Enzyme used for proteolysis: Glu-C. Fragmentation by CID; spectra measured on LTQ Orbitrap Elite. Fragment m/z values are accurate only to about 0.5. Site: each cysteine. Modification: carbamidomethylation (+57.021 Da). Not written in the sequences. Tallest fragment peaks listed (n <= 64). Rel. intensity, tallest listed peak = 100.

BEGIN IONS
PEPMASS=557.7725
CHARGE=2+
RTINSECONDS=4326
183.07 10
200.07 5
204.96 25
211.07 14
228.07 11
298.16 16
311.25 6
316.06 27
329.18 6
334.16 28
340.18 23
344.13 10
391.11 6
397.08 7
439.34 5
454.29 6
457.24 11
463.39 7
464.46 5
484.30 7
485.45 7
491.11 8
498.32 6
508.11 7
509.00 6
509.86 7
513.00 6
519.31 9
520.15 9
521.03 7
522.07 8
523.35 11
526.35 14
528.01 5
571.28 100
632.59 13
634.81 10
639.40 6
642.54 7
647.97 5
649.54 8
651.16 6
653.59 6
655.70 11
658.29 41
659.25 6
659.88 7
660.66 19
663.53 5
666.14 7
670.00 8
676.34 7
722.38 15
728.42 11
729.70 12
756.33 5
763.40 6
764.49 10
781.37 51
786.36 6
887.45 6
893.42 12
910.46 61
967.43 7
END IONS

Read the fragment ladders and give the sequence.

At charge 2+, a precursor m/z of 557.7725 gives a neutral mass of 1113.530 Da.

For the y series, read from the C-terminus and start from water plus a proton (19.018):
y? 204.96: +185.94 = a gap consistent with W, or A + D, or E + G, or S + V
y? 334.16: +129.20 = E
y? 658.29: +324.13 = an open gap
y? 786.36: +128.07 = K/Q
y? 887.45: +101.09 = T
The whole peptide (MH+) lies 227.09 above the last y ion, matching a gap consistent with A + R, or K/Q + V, or L/I + N

Here is the b series, read from the N-terminus and starting from a proton (1.007):
b2 228.07: +227.06 = a gap consistent with A + R, or K/Q + V, or L/I + N
b3 329.18: +101.11 = T
b4 457.24: +128.06 = K/Q
b5 571.28: +114.04 = N
b7 781.37: +210.09 = a gap consistent with L/I + P
b8 910.46: +129.09 = E
b9 967.43: +56.97 = G
The whole peptide (MH+ - H2O) lies 129.10 above the last b ion, matching E

Together the steps give <227.06>T(K/Q)N<210.09>EGE, with each open stretch written as its mass.

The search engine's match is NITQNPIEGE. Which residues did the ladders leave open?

227.06 Da is NI, whose residues add up to 227.127.
210.09 Da is PI, whose residues add up to 210.137.
Calculated mass 1113.530 Da; observed 1113.530 Da.

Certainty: 99%
Fragment ions:
571.28 b5
910.46 b8
781.37 b7
658.29 y6
334.16 y3
316.06 y3-H2O
204.96 y2
211.07 b2-NH3
893.42 b8-NH3
228.07 b2
457.24 b4
967.43 b9
887.45 y8
329.18 b3
659.25 y6 M+1
311.25 b3-H2O
786.36 y7
763.40 b7-H2O
200.07 a2
439.34 b4-H2O